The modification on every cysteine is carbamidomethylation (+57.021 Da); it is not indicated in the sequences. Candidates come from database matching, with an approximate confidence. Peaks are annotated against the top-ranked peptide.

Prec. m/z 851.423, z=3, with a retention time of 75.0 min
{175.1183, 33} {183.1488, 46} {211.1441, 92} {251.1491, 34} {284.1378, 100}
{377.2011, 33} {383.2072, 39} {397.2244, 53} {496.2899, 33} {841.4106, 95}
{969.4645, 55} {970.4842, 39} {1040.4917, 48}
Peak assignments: 377.20 is y3 +TEK, 841.41 is y7, 969.46 is y9 +GA, 1040.49 is y10 +A, 211.14 is b2 +IP, 397.22 is b3 +W, 496.29 is b4 +V, 183.15 is a2, 251.15 is internal HL, 284.14 is internal PW, 383.21 is internal PWV
Proposed peptide: IPWVHLDIAGSGEHAGAPYGFTEK
Conf.: high, 90%
Could also be: none close
Molecular formula: C118H170N30O34
Theoretical neutral mass: 2551.2496 Da
Explained intensity: 90%
Bonds covered: 7 of 23
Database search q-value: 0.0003
Measured neutral mass: 2551.247 Da
Order taken from the database: I1-P2, H5-H14, G16-A17, P18-F21, T22-K24

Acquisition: The origin of the sample is Microbacterium sp. Conditions of this sample: strain: HG3. Digestion of the proteins employed trypsin. Spectra from Q Exactive HF.